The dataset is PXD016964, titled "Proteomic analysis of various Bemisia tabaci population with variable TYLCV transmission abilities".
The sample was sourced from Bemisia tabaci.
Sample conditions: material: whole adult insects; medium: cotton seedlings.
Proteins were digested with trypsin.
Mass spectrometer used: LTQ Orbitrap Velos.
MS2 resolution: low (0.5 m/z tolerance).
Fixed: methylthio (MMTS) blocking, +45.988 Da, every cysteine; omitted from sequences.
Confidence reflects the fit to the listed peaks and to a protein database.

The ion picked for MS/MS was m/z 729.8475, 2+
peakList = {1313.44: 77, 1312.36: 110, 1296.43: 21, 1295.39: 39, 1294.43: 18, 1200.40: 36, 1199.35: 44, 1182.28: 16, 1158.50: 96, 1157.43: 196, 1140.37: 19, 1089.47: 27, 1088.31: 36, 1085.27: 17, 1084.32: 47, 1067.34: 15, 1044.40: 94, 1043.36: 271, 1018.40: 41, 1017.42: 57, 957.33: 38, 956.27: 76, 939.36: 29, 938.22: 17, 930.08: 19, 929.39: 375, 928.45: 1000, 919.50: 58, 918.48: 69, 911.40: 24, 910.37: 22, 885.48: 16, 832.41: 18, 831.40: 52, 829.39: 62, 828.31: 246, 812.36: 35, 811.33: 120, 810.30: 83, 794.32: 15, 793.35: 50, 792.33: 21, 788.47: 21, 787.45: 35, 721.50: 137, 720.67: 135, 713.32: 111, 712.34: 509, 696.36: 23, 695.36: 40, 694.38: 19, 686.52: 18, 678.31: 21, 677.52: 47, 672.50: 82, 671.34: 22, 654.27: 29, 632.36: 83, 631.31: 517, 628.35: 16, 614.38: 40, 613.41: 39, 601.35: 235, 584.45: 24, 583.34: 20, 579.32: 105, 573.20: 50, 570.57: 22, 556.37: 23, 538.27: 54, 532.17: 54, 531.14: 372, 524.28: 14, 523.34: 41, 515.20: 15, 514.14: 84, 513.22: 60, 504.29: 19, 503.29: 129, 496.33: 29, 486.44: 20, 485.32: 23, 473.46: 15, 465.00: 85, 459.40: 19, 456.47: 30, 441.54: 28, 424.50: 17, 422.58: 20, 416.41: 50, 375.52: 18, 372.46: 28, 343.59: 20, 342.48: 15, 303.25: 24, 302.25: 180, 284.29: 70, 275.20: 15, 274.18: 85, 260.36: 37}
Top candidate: DWNDPTVQQDIK
Match confidence: confident, 99%
Modifications: none
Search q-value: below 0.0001
Precursor neutral mass: 1457.680 Da
Order not fixed by the main ion series: T6-V7, I11-K12
Ions assigned: a2 (274.18) | b2 (302.25) | y8++ (465.00) | y4-H2O (485.32) | y4 (503.29) | y4 iso1 (504.29) | b4-NH3 (514.14) | b4-NH3 iso1 (515.20) | b4 (531.14) | b4 iso1 (532.17) | y10++ (579.32) | y5 (631.31) | y5 iso1 (632.36) | y11++ (672.50) | y6-H2O or b6-NH3 (712.34) | prec-H2O++ (720.67) | b7-H2O (810.30) | b7-NH3 (811.33) | b7-NH3 iso1 (812.36) | b7 (828.31) | b7 iso1 (829.39) | y7 (831.40) | y7 iso1 (832.41) | y8-H2O (910.37) | y8-NH3 (911.40) | y8 (928.45) | y8 iso1 (929.39) | b8-NH3 (939.36) | b8 (956.27) | b8 iso1 (957.33) | y9 (1043.36) | y9 iso1 (1044.40) | b9 (1084.32) | b9 iso1 (1085.27) | y10 (1157.43) | y10 iso1 (1158.50) | b10 (1199.35) | b10 iso1 (1200.40)